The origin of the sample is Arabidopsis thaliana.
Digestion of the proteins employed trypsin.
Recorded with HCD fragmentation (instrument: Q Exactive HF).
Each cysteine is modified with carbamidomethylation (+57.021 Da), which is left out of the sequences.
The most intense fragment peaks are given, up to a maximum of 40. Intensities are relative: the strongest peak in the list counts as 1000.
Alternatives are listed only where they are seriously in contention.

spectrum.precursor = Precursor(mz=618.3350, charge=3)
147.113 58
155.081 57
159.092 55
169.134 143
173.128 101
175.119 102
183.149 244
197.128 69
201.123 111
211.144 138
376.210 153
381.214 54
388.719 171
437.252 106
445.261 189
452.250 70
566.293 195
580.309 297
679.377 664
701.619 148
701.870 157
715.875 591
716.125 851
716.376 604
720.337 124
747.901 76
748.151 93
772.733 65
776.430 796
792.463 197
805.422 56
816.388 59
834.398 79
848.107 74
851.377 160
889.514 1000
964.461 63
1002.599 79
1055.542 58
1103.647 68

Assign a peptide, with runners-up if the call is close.
LAMQEFMILPVGAASFK
Est. probability: 90%

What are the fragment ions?
ion	m/z
y1	147.113
y3	381.214
y4	452.250
y6	580.309
y7	679.377
y8	776.430
y8 2+	388.719
y9	889.514
y9 2+	445.261
y10	1002.599
b6	720.337
b7	851.377
b8	964.461
internal-PV-CO	169.134
internal-LP-CO	183.149
internal-PV	197.128
internal-LP	211.144

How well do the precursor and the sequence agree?
The theoretical value, m/z 618.3282, yields a relative error of +11.0 ppm.

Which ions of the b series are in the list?
b6, b7 and b8.

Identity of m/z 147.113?
The ion y1 gives the peak at m/z 147.113; it corresponds to the last residue (K), charge 1+.

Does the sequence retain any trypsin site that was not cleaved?
None.